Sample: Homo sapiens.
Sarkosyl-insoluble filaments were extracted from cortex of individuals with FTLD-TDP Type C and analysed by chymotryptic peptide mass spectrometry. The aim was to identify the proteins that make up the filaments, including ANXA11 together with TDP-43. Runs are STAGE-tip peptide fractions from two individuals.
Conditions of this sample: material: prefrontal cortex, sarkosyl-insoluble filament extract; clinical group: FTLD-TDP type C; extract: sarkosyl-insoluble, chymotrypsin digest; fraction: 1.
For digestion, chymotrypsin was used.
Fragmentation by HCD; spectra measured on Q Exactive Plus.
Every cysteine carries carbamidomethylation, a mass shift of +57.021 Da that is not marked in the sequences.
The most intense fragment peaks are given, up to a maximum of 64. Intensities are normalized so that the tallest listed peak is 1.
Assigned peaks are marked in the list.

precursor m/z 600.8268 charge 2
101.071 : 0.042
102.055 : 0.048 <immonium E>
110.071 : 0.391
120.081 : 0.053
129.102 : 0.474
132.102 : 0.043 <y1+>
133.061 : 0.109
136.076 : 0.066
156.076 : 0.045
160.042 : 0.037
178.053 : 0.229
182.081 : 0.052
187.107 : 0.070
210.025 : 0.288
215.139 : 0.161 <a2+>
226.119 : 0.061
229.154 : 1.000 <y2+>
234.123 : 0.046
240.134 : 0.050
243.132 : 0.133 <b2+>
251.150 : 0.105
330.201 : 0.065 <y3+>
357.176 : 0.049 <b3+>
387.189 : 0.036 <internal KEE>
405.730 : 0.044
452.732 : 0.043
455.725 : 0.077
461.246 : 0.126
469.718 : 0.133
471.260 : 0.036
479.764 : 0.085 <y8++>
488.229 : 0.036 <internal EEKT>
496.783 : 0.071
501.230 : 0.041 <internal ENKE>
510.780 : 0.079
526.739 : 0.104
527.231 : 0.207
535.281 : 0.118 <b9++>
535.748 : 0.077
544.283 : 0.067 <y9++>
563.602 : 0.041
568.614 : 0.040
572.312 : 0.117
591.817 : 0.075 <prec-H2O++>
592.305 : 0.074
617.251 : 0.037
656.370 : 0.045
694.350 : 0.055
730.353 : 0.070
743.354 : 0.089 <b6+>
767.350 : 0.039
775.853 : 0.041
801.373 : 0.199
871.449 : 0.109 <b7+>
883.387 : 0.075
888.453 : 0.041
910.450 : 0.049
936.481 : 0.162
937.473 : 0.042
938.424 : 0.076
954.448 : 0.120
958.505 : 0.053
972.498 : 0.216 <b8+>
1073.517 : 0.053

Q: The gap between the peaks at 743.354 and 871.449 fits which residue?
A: Gap: 128.095 | Match: lysine (K) | Residue mass: 128.095

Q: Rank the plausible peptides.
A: IENKEEKTPL - 99%

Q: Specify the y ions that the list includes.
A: y1, y2, y3, y8 and y9.

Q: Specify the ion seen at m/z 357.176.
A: The ion b3+ gives the peak at m/z 357.176; it corresponds to the first 3 residues (IEN), charge 1+.

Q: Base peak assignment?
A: That peak, m/z 229.154, is y2+: the last 2 residues (PL), charge 1+.